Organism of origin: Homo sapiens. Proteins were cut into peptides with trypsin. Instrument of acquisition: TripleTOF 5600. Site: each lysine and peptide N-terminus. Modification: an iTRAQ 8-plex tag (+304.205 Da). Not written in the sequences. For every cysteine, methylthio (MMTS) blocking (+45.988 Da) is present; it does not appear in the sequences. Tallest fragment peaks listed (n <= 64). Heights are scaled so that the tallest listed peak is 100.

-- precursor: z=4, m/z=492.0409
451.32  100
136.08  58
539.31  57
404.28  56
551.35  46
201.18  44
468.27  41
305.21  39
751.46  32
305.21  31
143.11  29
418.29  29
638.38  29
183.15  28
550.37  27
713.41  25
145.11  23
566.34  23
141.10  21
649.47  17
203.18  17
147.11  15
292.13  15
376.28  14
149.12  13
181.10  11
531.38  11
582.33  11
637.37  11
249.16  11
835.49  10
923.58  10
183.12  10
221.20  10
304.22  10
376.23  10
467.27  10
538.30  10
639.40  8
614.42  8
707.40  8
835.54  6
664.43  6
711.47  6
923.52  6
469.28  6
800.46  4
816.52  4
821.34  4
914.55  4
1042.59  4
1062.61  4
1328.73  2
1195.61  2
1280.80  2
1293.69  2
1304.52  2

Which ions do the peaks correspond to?
451.32: y1, 566.34: y2, 713.41: y3, 468.27: b1, 539.31: b2, 638.38: b3, 751.46: b4, 1042.59: b6, 136.08: imm(Y), 305.21: tag ion

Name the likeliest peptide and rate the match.
YAVLYQPLFDK
Probability correct: 99%

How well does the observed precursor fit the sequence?
theoretical_mz=492.0381; error=+5.7 ppm.

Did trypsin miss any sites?
No missed cleavages.